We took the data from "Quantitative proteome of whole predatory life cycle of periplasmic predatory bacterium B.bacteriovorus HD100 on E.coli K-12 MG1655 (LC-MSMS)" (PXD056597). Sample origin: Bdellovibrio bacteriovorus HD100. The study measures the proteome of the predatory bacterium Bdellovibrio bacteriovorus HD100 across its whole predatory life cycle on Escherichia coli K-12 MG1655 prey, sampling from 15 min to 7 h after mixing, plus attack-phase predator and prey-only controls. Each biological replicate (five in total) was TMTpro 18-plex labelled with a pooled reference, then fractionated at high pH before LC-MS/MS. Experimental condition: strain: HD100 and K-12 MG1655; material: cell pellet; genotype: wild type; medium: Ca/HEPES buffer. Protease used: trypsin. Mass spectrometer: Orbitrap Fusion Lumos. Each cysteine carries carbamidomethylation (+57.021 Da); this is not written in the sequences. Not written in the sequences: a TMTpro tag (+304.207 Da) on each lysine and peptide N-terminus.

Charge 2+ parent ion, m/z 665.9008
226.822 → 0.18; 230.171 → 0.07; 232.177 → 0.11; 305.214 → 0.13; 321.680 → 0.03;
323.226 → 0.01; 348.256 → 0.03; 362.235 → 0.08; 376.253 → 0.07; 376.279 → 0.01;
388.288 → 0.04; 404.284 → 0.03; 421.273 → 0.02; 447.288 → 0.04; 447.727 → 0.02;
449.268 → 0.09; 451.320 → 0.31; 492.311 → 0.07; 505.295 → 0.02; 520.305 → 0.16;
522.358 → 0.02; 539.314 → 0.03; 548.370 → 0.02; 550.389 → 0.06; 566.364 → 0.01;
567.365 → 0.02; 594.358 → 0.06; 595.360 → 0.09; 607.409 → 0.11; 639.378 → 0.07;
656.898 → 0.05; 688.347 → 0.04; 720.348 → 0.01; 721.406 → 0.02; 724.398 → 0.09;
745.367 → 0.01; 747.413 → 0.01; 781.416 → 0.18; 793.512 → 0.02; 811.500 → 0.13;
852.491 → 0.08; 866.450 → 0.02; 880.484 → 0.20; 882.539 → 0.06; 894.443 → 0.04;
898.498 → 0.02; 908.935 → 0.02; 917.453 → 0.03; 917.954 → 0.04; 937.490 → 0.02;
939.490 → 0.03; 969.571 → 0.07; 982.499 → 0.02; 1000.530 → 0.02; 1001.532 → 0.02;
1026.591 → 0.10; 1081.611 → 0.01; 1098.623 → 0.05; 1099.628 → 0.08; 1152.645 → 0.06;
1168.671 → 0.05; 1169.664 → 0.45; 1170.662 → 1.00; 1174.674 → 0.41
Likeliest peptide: GSAFGGVK
How sure: very high, 99%
Modifications: only the fixed ones | Error: -2.4 ppm | Protein match: S-(hydroxymethyl)glutathione dehydrogenase (adhC, Q6MPF7) | Residues: 311-318 | Taxon: Bdellovibrio bacteriovorus | Measured neutral mass: 1329.787 Da | Residues whose order the peaks leave open: F4-G5
Peak identities: 305.214 = intact tag, 362.235 = b1, 421.273 = a2, 449.268 = b2, 451.320 = y1, 492.311 = a3, 520.305 = b3, 550.389 = y2, 607.409 = y3, 656.898 = precursor-H2O²⁺, 724.398 = b5, 781.416 = b6, 811.500 = y5, 852.491 = a7, 880.484 = b7, 882.539 = y6, 969.571 = y7